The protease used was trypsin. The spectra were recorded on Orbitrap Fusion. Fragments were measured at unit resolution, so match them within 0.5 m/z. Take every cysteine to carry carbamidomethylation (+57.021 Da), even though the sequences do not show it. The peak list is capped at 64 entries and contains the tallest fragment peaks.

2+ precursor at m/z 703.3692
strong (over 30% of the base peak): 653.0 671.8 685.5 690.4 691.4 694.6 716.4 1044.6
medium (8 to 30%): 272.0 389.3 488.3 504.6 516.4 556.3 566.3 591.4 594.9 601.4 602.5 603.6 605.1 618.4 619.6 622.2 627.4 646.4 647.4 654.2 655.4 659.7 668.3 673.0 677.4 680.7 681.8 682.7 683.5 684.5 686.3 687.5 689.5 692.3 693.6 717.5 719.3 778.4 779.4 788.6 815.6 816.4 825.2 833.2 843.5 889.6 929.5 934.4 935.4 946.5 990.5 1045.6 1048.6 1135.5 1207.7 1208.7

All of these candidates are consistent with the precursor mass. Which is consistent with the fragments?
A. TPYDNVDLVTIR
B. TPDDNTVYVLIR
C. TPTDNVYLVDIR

The peptide is TPYDNVDLVTIR (A).

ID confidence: almost certain, 99%
What each peak is:
m/z 389.3: y3
m/z 488.3: y4
m/z 591.4: b5
m/z 601.4: y5
m/z 653.0: y11^2
m/z 690.4: b6
m/z 694.6: parent-H2O^2
m/z 716.4: y6
m/z 717.5: y6 13C
m/z 815.6: y7
m/z 929.5: y8
m/z 1044.6: y9
m/z 1045.6: y9 13C
m/z 1207.7: y10
m/z 1208.7: y10 13C